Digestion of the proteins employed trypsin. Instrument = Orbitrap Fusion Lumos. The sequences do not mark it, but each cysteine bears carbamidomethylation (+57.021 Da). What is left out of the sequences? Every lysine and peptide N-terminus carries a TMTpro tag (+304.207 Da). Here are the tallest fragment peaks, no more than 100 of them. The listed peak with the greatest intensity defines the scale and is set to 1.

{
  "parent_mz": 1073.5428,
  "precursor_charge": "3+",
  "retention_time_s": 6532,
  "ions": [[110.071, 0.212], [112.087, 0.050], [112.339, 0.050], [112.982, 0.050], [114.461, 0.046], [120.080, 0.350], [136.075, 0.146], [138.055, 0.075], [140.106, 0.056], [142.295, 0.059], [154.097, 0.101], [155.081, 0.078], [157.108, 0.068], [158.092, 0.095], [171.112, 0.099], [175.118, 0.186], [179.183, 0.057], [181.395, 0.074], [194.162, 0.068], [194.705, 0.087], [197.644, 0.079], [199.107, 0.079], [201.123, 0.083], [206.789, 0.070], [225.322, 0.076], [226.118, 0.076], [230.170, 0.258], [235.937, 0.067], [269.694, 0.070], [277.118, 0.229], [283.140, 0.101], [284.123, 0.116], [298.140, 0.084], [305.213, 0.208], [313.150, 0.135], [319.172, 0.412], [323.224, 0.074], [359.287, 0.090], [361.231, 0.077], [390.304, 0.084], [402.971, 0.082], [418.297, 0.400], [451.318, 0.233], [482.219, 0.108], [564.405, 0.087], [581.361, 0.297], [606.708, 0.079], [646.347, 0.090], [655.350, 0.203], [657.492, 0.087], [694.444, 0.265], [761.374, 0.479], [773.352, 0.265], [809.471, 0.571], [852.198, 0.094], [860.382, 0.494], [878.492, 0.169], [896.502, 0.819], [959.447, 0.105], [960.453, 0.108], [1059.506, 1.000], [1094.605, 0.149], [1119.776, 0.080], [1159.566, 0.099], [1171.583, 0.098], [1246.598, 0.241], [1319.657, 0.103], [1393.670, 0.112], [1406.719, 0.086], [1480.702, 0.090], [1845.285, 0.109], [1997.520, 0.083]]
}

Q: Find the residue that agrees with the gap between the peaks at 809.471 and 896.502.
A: gap=87.031; residue=serine (S); residue mass=87.032

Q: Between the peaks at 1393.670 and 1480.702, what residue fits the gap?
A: The match is serine (S): gap 87.032, residue mass 87.032.

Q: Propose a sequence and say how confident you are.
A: IYIDSPTNTSISAASFSSLVSPQGGDGSR - firm, 99%

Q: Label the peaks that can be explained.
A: y1 = 175.118 | y3 = 319.172 | y8 = 773.352 | y9 = 860.382 | y10 = 959.447 | y12 = 1159.566 | y13 = 1246.598 | y14 = 1393.670 | y15 = 1480.702 | b1 = 418.297 | b2 = 581.361 | b3 = 694.444 | b4 = 809.471 | b5 = 896.502 | b7 = 1094.605 | y1-H2O = 157.108 | y1-NH3 = 158.092 | b5-H2O = 878.492 | a1 = 390.304 | internal PT-CO = 171.112 | internal PT = 199.107 | internal SI = 201.123 | internal PQ = 226.118 | internal PQG = 283.140 | internal PTN = 313.150 | Imm-R-NH3 = 112.087 | Imm-F = 120.080 | Imm-Y = 136.075 | whole tag = 305.213 | y10 13C = 960.453

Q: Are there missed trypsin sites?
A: There are none.

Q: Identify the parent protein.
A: Sphingomyelin phosphodiesterase 3 (Smpd3, Q9JJY3), residues 169 to 197.

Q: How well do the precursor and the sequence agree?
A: Error in ppm: +0.1 (calculated m/z 1073.5427).